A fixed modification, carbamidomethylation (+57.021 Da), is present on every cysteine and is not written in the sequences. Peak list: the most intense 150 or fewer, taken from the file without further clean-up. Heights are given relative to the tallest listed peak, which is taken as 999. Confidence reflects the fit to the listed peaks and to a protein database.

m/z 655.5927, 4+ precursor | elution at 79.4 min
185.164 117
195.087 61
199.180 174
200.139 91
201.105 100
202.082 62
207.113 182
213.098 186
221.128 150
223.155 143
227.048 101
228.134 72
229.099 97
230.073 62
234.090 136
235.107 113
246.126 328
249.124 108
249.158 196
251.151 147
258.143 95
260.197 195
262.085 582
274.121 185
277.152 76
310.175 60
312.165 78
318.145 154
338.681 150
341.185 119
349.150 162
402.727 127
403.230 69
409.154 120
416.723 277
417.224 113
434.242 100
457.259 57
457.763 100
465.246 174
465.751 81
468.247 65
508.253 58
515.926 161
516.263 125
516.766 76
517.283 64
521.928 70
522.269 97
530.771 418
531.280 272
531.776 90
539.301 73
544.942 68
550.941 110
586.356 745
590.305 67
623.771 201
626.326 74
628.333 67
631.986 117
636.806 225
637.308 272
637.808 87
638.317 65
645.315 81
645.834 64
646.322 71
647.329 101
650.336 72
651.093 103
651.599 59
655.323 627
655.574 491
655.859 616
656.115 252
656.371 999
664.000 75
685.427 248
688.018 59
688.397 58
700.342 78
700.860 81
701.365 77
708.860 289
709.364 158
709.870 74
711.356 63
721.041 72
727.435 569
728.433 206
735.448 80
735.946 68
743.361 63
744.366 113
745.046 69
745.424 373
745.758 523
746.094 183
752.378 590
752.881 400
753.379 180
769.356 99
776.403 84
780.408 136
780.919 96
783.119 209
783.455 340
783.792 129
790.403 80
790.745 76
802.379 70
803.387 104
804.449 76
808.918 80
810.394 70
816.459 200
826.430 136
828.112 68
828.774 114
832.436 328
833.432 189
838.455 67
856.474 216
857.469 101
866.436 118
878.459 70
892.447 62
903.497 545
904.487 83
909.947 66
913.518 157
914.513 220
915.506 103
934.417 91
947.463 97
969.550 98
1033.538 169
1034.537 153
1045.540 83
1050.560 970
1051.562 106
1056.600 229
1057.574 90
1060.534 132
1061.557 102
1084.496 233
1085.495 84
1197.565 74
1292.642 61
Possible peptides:
- HLGRPDGVPMPDKYSLEPVAAELK, 99%
Formula: C117H187N31O35S
Theoretical neutral mass: 2618.3527 Da
Backbone bonds with an ion: 15 of 23
Order not fixed by the main ion series: G3-D6, G7-V8, P11-D12, V19-A21, L23-K24
Peak assignments: y7 at 727.44, b10++ at 530.77, b8 at 832.44, b8++ at 416.72, b12++ 13C at 637.31, y10 at 1056.60, b12++ at 636.81, y8 at 856.47, y7 13C at 728.43, y2 at 260.20, b9++ at 465.25, b6++ at 338.68, b2 at 251.15, a2 at 223.16, y14++ at 780.41, b10 at 1060.53, b21+++ at 744.37, b8++ 13C at 417.22, b15+++ at 550.94, p-H2O++++ at 651.09, y9 at 969.55, b12++ 13C2 at 637.81, b9++ 13C at 465.75, b13++ at 700.86, y22+++ at 790.40, b13++ 13C at 701.37, a8 at 804.45, b18+++ at 664.00, b14+++ at 521.93, y23+++ at 828.11, y8-H2O at 838.46, int(PVAAE) at 468.25

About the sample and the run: This sample is of Cricetulus griseus origin. Recorded for this sample: strain: CHO-K1 (monoclonal antibody producing); material: cells; medium: SFM-II; treatment: temperature shift to 31 °C. Enzyme: trypsin. Acquisition details: instrument Orbitrap Eclipse, fragmentation HCD.